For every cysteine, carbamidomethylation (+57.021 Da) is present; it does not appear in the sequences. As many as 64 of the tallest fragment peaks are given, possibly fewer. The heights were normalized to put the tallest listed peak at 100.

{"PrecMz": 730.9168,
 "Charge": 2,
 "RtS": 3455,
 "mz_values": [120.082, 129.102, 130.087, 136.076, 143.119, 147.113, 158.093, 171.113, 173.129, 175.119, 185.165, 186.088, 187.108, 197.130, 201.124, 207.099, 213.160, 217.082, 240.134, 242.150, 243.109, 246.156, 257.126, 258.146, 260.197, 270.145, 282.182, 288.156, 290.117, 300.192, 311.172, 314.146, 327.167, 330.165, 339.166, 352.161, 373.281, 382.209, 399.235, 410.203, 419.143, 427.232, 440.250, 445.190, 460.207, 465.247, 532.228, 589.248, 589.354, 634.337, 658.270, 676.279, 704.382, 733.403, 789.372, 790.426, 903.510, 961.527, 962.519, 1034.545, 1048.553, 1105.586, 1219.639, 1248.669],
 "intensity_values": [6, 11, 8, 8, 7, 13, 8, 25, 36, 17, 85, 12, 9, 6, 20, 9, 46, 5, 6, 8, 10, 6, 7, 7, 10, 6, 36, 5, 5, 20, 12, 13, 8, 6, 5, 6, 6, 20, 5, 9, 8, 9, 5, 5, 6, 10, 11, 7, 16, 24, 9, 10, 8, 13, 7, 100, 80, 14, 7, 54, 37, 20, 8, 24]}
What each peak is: y1 147.113, y2 260.197, y3 373.281, y5 589.354, y6 704.382, y9 961.527, y10 1048.553, y12 1248.669, b2 213.160, b3 300.192, y1-H2O 129.102, y1-NH3 130.087, b3-H2O 282.182, a2 185.165, int(LSG-H2O) 240.134, int(LSG) 258.146, int(SLS-H2O) 270.145, int(SLS) 288.156, int(SEI) 330.165, int(SDSE) 419.143
Assignment: IVSLSGLSDSEIIK (99%)
Chemical formula: C64H113N15O23
Monoisotopic mass: 1459.8134 Da
Cleavages seen: 9 of 13
Order taken from the database: I1-V2, G6-S8, S10-E11
Likely co-fragmented peptide: LGANAMLGVSMAVAR [z=2] - b2 171.113, y1 175.119, b3 242.150, y2 246.156, b5 427.232, y6 634.337, y7 733.403, y8 790.426, y9 903.510, y10 1034.545, y11 1105.586

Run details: The sample: material: cell pellet. For digestion, trypsin was used. Acquisition instrument: Q Exactive.